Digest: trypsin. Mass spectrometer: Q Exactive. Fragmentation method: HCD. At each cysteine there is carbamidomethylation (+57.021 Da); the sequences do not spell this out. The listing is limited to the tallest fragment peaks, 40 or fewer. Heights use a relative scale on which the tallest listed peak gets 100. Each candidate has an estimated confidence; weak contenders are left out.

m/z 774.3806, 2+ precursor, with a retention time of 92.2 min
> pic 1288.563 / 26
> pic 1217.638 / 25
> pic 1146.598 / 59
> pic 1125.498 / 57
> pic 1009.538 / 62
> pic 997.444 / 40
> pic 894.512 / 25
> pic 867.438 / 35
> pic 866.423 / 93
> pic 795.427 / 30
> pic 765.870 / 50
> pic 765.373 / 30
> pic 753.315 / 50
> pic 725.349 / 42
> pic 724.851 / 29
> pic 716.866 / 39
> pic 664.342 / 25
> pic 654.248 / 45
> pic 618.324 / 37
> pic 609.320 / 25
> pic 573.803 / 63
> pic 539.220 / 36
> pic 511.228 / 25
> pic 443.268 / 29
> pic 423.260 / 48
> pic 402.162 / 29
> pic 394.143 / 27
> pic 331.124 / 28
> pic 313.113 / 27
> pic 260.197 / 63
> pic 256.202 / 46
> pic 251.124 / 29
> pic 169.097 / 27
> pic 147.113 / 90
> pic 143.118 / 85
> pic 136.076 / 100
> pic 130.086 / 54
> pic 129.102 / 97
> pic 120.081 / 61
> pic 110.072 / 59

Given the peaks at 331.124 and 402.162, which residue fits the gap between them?
The interval measures 71.038 and matches alanine (A), residue mass 71.037.

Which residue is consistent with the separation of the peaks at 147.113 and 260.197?
The gap equals 113.084 and corresponds to leucine or isoleucine (L/I), which has a residue mass of 113.084.

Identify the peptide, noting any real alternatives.
DSQAHDVLMQYLK (99%)

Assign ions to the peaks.
147.11  y1
260.20  y2
423.26  y3
894.51  y7
1009.54  y8
1146.60  y9
573.80  y9^2
1217.64  y10
609.32  y10^2
716.87  y12^2
331.12  b3
402.16  b4
539.22  b5
654.25  b6
753.32  b7
997.44  b9
1125.50  b10
1288.56  b11
129.10  y1-18
130.09  y1-17
664.34  y11-18^2
313.11  b3-18
511.23  a5
765.37  parent-18^2
765.87  parent-17^2
110.07  imm(H)
136.08  imm(Y)

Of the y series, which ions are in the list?
y1, y2, y3, y7, y8, y9, y10 and y12.

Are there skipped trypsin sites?
Zero missed sites.